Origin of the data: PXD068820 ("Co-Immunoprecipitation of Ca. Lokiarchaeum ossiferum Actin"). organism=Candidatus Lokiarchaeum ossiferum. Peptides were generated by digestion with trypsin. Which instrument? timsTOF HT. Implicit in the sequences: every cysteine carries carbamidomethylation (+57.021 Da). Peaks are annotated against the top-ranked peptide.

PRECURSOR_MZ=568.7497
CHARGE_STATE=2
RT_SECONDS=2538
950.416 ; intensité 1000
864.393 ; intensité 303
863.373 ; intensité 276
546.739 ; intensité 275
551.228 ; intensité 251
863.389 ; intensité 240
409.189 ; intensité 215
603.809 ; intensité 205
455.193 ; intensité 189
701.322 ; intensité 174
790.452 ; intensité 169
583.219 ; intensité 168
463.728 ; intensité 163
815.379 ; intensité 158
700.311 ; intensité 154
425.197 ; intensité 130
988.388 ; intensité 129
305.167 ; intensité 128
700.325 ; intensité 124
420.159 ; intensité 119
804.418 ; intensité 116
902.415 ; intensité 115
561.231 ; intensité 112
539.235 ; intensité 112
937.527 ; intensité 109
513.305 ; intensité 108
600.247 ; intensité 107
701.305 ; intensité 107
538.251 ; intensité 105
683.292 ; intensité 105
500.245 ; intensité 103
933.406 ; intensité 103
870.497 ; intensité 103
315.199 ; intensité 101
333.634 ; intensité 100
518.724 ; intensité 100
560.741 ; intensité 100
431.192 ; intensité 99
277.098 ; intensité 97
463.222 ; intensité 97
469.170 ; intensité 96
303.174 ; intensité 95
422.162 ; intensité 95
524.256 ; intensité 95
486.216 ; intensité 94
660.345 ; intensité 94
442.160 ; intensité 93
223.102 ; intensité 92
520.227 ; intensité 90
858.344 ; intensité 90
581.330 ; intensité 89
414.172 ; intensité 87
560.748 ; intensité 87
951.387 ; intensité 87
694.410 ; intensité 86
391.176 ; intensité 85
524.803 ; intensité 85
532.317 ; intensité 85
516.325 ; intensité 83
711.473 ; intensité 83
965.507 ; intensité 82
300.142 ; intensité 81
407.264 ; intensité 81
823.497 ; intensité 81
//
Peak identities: y3 409.19; y5 700.31; y6 863.37; y7 950.42; b4 600.25; y4-NH3 520.23; y5-NH3 683.29; int. YYQ 455.19
Call: WSYYQMMK (98%)
PTMs: none
Chemical formula: C53H73N11O13S2
Calculated mass: 1135.4831 Da
Mass error: +1.6 ppm
Intensity explained: 24%
Cleavages seen: 5 of 7
Species: Candidatus Lokiarchaeum
Neutral mass: 1135.485 Da
Order not shown by the fragments: M6-K8